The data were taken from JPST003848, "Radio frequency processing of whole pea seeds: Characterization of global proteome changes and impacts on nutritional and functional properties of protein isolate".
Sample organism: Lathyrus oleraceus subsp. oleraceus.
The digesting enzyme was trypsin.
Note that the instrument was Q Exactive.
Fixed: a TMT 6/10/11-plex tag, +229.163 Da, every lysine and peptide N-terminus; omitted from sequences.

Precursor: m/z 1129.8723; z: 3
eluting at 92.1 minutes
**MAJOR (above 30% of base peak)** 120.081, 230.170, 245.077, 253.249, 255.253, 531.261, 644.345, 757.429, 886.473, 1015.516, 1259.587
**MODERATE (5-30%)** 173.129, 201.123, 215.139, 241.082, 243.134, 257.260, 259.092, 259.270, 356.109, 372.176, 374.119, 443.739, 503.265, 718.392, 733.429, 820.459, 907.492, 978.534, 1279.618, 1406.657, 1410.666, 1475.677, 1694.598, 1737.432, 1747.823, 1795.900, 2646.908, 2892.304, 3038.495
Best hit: DGEIIEEDEFSLEELMGEDASSKDEL
Posterior probability: 99%
Modified residues: only the fixed ones
Monoisotopic mass: 3386.5853 Da
Mass error: +2.9 ppm
Share of listed intensity explained: 78%
Bonds covered: 13 of 25
Protein match: protein disulfide-isomerase (KIW84_020884, A0A9D4Y8K6)
Residues: 410-435
Measured neutral mass: 3386.595 Da
Stretches of unproven order: D1-E3, D8-E9, S11-L15, G17-D19, K23-L26
Matched peaks:
y4	733.429
y5	820.459
y6	907.492
y7	978.534
y10	1279.618
y11	1410.666
b3	531.261
b4	644.345
b5	757.429
b6	886.473
b7	1015.516
b9	1259.587
b10	1406.657
y2-H2O	243.134
b11-H2O	1475.677
a3	503.265
int. SL-CO	173.129
int. SL	201.123
int. EE-H2O	241.082
int. ED	245.077
int. EE	259.092
int. EED-H2O	356.109
int. IEE	372.176
int. EED	374.119
immonium F	120.081
cleaved tag	230.170